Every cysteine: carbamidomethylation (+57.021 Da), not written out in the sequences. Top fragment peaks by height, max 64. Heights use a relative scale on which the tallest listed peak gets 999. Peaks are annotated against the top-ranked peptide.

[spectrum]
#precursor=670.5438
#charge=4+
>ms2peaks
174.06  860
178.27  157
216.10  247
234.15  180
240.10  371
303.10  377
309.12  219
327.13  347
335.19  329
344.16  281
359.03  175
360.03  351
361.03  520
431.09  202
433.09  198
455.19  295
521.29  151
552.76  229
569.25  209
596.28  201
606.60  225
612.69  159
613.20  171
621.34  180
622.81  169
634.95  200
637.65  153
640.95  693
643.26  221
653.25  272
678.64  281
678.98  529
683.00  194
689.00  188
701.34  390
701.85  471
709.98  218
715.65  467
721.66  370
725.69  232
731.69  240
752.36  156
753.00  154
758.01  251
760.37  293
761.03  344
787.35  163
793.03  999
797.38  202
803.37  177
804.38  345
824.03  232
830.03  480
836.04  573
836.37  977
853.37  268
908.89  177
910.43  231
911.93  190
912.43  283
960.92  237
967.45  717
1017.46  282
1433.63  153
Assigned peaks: y2 +SK (234.15), y3 +T (335.19), y5 +SV (521.29), y7 +CA (752.36), y9 +SA (910.43), y10 +G (967.45), y11^2 +H (552.76), y12^2 +S (596.28), y14^2 +PI (701.34), y16^2 +HS[+79.9663] (853.37), y16^3 (569.25), y18^2 +SQ (960.92), y18^3 (640.95), y19^2 +L (1017.46), y19^3 (678.64), y22^3 +SQQ (793.03), y23^3 +E (836.04), b1 +[+42.0106]-M (174.06), b2 +E (303.10), y16-H3PO4^2 (804.38), y17-NH3^2 (908.89), y18-H3PO4^2 (911.93), b15-H3PO4^2 (836.37), internal SQ (216.10), internal SQQ (344.16), y19^3 13C (678.98), y14^2 13C (701.85), y18-H3PO4^2 13C (912.43)
Shortlist:
1) [+42.0106]-MESQQLSQHS[+79.9663]PISHGSACASVTSK, 95%
Mods: acetylation on the N-terminus and phosphorylation on S10 | Elemental formula: C105H172N33O43PS2 | Intensity explained: 55% | Bond coverage: 14 of 23 | Observed mass: 2678.146 Da | Order taken from the database: S3-Q5, S7-Q8, H9-S10, P11-I12, S16-A17, C18-A19, S20-V21, S23-K24

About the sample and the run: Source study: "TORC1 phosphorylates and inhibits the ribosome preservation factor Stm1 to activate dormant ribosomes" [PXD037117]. Organisms in this study: Saccharomyces cerevisiae and Homo sapiens. Sample details: extract: phosphopeptides (Fe(III)-IMAC enrichment). What were the spectra measured on? Orbitrap Fusion Lumos.